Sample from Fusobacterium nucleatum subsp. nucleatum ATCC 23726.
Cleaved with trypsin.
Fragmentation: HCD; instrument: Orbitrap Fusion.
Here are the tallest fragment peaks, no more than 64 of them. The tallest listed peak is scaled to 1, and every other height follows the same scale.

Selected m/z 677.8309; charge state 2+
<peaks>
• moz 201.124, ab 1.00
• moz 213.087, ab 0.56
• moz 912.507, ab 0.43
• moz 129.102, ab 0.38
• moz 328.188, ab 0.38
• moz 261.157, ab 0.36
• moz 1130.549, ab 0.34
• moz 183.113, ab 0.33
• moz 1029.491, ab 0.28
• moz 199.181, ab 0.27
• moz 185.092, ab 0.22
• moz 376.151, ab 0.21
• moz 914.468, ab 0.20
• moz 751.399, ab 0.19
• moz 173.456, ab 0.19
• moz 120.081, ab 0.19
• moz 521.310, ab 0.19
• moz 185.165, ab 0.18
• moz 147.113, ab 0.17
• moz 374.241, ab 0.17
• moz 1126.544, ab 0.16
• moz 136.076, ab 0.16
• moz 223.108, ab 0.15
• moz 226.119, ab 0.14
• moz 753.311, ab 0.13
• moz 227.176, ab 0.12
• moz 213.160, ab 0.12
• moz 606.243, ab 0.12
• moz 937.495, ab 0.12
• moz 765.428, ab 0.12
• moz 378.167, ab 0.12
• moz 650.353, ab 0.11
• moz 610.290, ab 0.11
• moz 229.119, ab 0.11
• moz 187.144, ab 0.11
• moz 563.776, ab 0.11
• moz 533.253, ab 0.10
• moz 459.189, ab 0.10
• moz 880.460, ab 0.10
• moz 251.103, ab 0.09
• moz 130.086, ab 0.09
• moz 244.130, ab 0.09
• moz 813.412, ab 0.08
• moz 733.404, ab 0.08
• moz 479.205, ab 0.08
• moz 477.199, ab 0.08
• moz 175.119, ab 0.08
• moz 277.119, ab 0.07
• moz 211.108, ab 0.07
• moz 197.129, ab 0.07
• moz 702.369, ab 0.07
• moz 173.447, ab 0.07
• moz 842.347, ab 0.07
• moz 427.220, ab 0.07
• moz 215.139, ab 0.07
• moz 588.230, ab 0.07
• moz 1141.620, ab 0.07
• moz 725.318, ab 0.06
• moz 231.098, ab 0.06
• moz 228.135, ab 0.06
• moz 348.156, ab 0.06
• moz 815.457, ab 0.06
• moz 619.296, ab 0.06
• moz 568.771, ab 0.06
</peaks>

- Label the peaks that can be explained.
  147.11 y1
261.16 y2
374.24 y3
521.31 y4
650.35 y5
751.40 y6
914.47 y7
1029.49 y8
1126.54 y9
563.78 y9++
229.12 b2
129.10 y1-H2O
130.09 y1-NH3
244.13 y2-NH3
211.11 b2-H2O
201.12 a2
376.15 internal PDY
378.17 internal TEF
477.20 internal PDYT
606.24 internal PDYTE
753.31 internal PDYTEF
120.08 immonium F
136.08 immonium Y

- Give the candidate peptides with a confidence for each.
  - EVPDYTEFLNK (prob. 99%)

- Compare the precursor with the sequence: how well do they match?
  The calculated m/z is 677.8299, so the error is +1.5 ppm.

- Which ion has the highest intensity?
  The annotation at m/z 201.124 is a2, which stands for the first 2 residues (EV), charge 1+, minus CO.